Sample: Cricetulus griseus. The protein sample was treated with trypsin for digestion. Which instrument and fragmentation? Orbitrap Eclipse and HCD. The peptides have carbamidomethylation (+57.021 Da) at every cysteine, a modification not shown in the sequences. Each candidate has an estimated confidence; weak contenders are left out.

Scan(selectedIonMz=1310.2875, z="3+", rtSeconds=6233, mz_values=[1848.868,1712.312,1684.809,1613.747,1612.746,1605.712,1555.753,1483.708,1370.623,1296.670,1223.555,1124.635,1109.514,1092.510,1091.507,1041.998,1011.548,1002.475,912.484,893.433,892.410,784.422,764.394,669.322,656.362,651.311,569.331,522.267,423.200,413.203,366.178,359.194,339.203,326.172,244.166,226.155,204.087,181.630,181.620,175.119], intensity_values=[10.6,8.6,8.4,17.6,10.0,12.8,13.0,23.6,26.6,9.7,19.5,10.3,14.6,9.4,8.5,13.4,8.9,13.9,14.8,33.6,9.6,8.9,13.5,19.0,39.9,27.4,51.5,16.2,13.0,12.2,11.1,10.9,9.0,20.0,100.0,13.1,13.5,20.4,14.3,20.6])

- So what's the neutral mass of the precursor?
  The value is 3927.841 Da, the product of (m/z − 1.00728) and 3.

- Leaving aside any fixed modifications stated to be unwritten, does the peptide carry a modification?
  None.

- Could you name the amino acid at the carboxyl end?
  Residue: lysine (K).

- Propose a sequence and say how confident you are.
  DIHGVELESENFIENGANIYEGDSGDLVQQSPLDPK
Probability: 99%

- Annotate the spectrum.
  y2+ +PK	244.166
y3+ +D	359.194
y5+ +PL	569.331
y6+ +S	656.362
y7+ +Q	784.422
y8+ +Q	912.484
y9+ +V	1011.548
y10+ +L	1124.635
y12+ +GD	1296.670
y15+ +GDS	1555.753
y16+ +E	1684.809
b3+ +DIH	366.178
b4+ +G	423.200
b5+ +V	522.267
b6+ +E	651.311
b7+ +L	764.394
b8+ +E	893.433
b10+ +SE	1109.514
b11+ +N	1223.555
b12+ +F	1370.623
b13+ +I	1483.708
b14+ +E	1612.746
b16++ +NG	892.410
y2-H2O+	226.155
b10-H2O+	1091.507
internal PLD	326.172
internal SPLD	413.203
b10-H2O+ isotope	1092.510
b14+ isotope	1613.747

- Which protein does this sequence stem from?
  LIM domain and actin binding 1 (Lima1, G3HX69), residues 668 to 703.